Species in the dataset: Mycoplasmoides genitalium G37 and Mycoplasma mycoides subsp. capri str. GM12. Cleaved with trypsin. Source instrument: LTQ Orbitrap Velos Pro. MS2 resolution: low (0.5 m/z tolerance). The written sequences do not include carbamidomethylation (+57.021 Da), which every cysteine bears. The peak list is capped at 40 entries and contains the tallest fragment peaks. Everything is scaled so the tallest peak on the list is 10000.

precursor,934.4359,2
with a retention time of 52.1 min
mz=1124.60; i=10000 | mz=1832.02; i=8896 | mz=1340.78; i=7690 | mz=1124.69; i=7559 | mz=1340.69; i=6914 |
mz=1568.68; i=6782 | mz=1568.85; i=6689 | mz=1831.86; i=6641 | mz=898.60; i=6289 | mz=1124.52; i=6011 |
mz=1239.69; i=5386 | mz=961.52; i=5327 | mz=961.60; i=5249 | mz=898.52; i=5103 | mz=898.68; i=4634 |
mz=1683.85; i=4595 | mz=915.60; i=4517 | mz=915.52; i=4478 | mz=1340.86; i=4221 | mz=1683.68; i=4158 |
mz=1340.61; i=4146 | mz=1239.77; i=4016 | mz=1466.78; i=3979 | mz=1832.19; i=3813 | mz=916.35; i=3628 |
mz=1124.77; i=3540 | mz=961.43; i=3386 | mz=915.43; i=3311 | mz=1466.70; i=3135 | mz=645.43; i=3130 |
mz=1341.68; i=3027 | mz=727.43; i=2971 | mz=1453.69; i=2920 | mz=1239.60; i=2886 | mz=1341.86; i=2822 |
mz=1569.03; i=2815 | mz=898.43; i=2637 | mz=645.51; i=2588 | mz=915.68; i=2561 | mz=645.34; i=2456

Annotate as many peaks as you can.
1124.60 y10, 1340.78 y12, 1568.68 y14, 1239.69 y11, 961.52 y9, 1683.85 y15, 1466.78 b13, 645.43 y6, 727.43 y13^2 or b7-17, 1453.69 y13

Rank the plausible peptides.
IADDITDYSNDKDGVAR
Match probability: 99%

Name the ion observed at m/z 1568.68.
Assignment for m/z 1568.68: y14, i.e. the last 14 residues (DITDYSNDKDGVAR), charge 1+.

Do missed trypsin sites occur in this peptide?
n = 1; after K12.